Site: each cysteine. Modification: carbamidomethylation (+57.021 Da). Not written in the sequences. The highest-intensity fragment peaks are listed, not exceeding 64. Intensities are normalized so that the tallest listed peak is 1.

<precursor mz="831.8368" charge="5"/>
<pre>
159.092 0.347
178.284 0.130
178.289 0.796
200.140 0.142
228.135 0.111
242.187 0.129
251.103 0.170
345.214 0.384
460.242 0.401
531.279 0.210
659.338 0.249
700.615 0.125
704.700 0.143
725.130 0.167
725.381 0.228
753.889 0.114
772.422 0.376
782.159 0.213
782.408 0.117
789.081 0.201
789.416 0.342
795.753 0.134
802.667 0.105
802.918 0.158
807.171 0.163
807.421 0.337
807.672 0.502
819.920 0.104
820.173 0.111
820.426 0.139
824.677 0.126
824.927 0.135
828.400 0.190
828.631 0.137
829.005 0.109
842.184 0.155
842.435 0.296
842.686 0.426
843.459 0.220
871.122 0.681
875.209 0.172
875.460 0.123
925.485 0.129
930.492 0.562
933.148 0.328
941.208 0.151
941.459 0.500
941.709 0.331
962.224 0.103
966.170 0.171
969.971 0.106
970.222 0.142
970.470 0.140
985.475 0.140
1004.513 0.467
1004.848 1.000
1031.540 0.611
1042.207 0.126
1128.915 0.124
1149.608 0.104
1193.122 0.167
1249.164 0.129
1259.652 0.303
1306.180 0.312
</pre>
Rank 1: NIILAAHTTHDHIVHFYQLSALDWVDITSALQADPTK - probable
PTMs: none
Monoisotopic mass: 4154.1225 Da
Mass error: +6.0 ppm
Explained intensity: 45%
Backbone bonds with an ion: 14 of 36
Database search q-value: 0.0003
Observed mass: 4154.148 Da
Order not shown by the fragments: N1-I2, I3-Q18, L19-D23, P35-K37
Fragment annotation:
<pre>
159.092 0.347 = imm W
178.284 0.130 = ?
178.289 0.796 = ?
200.140 0.142 = a2+
228.135 0.111 = b2+
242.187 0.129 = ?
251.103 0.170 = ?
345.214 0.384 = y3+
460.242 0.401 = y4+
531.279 0.210 = y5+
659.338 0.249 = y6+
700.615 0.125 = ?
704.700 0.143 = b18+++
725.130 0.167 = ?
725.381 0.228 = ?
753.889 0.114 = ?
772.422 0.376 = y7+
782.159 0.213 = ?
782.408 0.117 = ?
789.081 0.201 = ?
789.416 0.342 = ?
795.753 0.134 = ?
802.667 0.105 = ?
802.918 0.158 = ?
807.171 0.163 = ?
807.421 0.337 = ?
807.672 0.502 = ?
819.920 0.104 = ?
820.173 0.111 = ?
820.426 0.139 = ?
824.677 0.126 = ?
824.927 0.135 = ?
828.400 0.190 = ?
828.631 0.137 = ?
829.005 0.109 = ?
842.184 0.155 = ?
842.435 0.296 = ?
842.686 0.426 = ?
843.459 0.220 = y8+
871.122 0.681 = b23+++
875.209 0.172 = ?
875.460 0.123 = ?
925.485 0.129 = ?
930.492 0.562 = y9+
933.148 0.328 = b24+++
941.208 0.151 = ?
941.459 0.500 = ?
941.709 0.331 = ?
962.224 0.103 = ?
966.170 0.171 = b25+++
969.971 0.106 = ?
970.222 0.142 = ?
970.470 0.140 = ?
985.475 0.140 = ?
1004.513 0.467 = b26+++
1004.848 1.000 = b26+++ isotope
1031.540 0.611 = y10+
1042.207 0.126 = b27+++
1128.915 0.124 = ?
1149.608 0.104 = ?
1193.122 0.167 = ?
1249.164 0.129 = ?
1259.652 0.303 = y12+
1306.180 0.312 = b23++
</pre>

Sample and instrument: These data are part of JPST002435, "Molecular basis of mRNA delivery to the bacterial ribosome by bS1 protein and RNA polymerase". This sample is of Escherichia coli origin. Experimental condition: fraction: peptide SEC fraction 5. Enzyme used for proteolysis: trypsin. Instrument used: Orbitrap Fusion Lumos. Fragmentation used: HCD.